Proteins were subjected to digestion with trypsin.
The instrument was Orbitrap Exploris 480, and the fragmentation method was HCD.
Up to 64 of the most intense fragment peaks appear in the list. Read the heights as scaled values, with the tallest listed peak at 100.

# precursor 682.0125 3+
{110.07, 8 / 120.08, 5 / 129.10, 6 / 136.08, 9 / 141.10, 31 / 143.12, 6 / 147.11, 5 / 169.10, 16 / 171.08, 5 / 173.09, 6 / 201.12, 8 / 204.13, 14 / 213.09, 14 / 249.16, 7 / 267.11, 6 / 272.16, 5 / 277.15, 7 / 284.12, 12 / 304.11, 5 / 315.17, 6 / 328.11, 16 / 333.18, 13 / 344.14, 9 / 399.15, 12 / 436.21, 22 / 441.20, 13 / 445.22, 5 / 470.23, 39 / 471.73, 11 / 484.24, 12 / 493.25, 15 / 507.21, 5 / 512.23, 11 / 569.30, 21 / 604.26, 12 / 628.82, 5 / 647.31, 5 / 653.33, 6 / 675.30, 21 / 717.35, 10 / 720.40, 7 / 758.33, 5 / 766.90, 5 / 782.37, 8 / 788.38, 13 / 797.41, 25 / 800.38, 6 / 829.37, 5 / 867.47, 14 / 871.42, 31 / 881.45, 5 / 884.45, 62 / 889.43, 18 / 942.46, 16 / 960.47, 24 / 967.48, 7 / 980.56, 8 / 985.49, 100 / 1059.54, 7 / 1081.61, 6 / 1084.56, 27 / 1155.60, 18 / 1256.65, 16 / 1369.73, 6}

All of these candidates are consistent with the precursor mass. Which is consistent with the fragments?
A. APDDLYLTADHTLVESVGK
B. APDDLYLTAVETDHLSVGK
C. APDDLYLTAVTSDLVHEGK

Select C (APDDLYLTAVTSDLVHEGK). Tally of matched b and y ions: 17 for A, 20 for B and 24 for C.

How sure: probable
Assignments:
m/z 110.07: imm H
m/z 129.10: y1-H2O+
m/z 136.08: imm Y
m/z 141.10: a2+
m/z 147.11: y1+
m/z 169.10: b2+
m/z 173.09: internal-TA
m/z 201.12: internal-VT
m/z 204.13: y2+
m/z 249.16: internal-LY-CO
m/z 267.11: internal-HE
m/z 272.16: internal-TAV
m/z 277.15: internal-LY
m/z 284.12: b3+
m/z 304.11: internal-TSD
m/z 315.17: y3-H2O+
m/z 328.11: internal-PDD
m/z 333.18: y3+
m/z 344.14: internal-DDL
m/z 399.15: b4+
m/z 441.20: internal-PDDL
m/z 470.23: y4+
m/z 484.24: y9-H2O++
m/z 493.25: y9++
m/z 507.21: internal-DDLY
m/z 512.23: b5+
m/z 569.30: y5+
m/z 604.26: internal-PDDLY
m/z 628.82: y12++
m/z 675.30: b6+
m/z 717.35: internal-PDDLYL
m/z 766.90: y14++
m/z 788.38: b7+
m/z 797.41: y7+
m/z 871.42: b8-H2O+
m/z 884.45: y8+
m/z 889.43: b8+
m/z 942.46: b9-H2O+
m/z 960.47: b9+
m/z 967.48: y9-H2O+
m/z 985.49: y9+
m/z 1059.54: b10+
m/z 1084.56: y10+
m/z 1155.60: y11+
m/z 1256.65: y12+
m/z 1369.73: y13+
Likely interfering peptide: DPATLFAVQQFK, charge 2, m/z 682.87; its peaks: b2+ 213.09, y6+ 720.40, y7+ 867.47, y8+ 980.56, y9+ 1081.61